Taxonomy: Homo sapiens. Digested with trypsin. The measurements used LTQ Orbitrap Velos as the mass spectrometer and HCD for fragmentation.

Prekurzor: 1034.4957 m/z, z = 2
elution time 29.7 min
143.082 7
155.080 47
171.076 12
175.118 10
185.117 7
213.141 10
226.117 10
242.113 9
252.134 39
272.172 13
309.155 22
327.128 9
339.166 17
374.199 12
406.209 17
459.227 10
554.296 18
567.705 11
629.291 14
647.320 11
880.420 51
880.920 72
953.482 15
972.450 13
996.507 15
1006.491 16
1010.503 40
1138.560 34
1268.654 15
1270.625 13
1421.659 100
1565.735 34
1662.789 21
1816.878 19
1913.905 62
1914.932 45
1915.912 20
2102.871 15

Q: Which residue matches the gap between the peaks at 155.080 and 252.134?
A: The peaks are 97.054 apart, matching proline (P) with residue mass 97.053.

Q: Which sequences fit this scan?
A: {"GPPGPPGSPGEQGPSGASGPAGPR": 0.99}

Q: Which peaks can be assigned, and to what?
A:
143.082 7 [none]
155.080 47 [b2]
171.076 12 [none]
175.118 10 [y1]
185.117 7 [none]
213.141 10 [none]
226.117 10 [int. GPA]
242.113 9 [int. PGS]
252.134 39 [b3]
272.172 13 [y2]
309.155 22 [b4]
327.128 9 [none]
339.166 17 [int. PPGS]
374.199 12 [none]
406.209 17 [b5]
459.227 10 [none]
554.296 18 [y6]
567.705 11 [none]
629.291 14 [none]
647.320 11 [b8]
880.420 51 [y20^2]
880.920 72 [y20^2 M+1]
953.482 15 [y11]
972.450 13 [none]
996.507 15 [none]
1006.491 16 [none]
1010.503 40 [y12]
1138.560 34 [y13]
1268.654 15 [none]
1270.625 13 [none]
1421.659 100 [y16]
1565.735 34 [y18]
1662.789 21 [y19]
1816.878 19 [y21]
1913.905 62 [y22]
1914.932 45 [none]
1915.912 20 [none]
2102.871 15 [none]

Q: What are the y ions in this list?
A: y1, y2, y6, y11, y12, y13, y16, y18, y19, y20, y21 and y22.

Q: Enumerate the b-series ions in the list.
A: b2, b3, b4, b5 and b8.

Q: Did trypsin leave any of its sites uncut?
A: Zero.

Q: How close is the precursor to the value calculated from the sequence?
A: The calculated m/z comes out at 1034.4958, for an error of -0.1 ppm.